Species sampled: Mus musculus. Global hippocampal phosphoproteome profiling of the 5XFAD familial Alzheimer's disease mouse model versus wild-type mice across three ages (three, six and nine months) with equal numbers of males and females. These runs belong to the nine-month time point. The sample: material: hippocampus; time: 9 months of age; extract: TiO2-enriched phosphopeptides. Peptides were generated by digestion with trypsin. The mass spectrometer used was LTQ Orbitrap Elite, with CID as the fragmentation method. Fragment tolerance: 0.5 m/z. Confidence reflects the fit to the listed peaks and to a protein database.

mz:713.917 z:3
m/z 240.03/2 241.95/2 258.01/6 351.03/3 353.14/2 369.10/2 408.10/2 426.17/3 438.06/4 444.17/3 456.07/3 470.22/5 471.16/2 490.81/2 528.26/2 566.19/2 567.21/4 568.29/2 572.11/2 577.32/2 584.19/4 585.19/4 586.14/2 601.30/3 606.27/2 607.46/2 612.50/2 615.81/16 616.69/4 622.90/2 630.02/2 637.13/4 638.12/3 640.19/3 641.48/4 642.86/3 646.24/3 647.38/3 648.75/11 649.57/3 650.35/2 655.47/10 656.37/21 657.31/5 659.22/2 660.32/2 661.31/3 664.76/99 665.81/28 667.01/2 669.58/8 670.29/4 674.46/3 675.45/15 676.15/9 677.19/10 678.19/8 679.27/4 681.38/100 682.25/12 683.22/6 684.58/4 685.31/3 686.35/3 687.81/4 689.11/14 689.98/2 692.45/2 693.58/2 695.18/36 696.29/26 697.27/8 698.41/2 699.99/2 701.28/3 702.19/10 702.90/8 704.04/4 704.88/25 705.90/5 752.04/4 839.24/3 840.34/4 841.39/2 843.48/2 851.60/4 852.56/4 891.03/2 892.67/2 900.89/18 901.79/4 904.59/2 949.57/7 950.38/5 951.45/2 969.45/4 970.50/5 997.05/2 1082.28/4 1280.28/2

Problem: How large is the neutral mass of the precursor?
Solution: Neutral mass: 2138.729 Da; formula: (m/z − 1.00728) × 3.

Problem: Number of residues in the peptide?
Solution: It contains 17 residues.

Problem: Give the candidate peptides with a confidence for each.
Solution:
  LQNS(+79.97)DDEDREQGS(+79.97)DEDK, probability 99%

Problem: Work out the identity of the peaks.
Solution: 577.32: b9^2, 655.47: b6-H3PO4, 681.38: parent-H3PO4^3, 702.90: y12-H3PO4^2, 840.34: y7-H2O, 841.39: y7-H2O M+1, 891.03: b15-H3PO4^2, 900.89: y15-H3PO4^2

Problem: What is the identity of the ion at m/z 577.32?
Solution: That peak, m/z 577.32, is b9^2: the first 9 residues (LQNSDDEDR), charge 2+.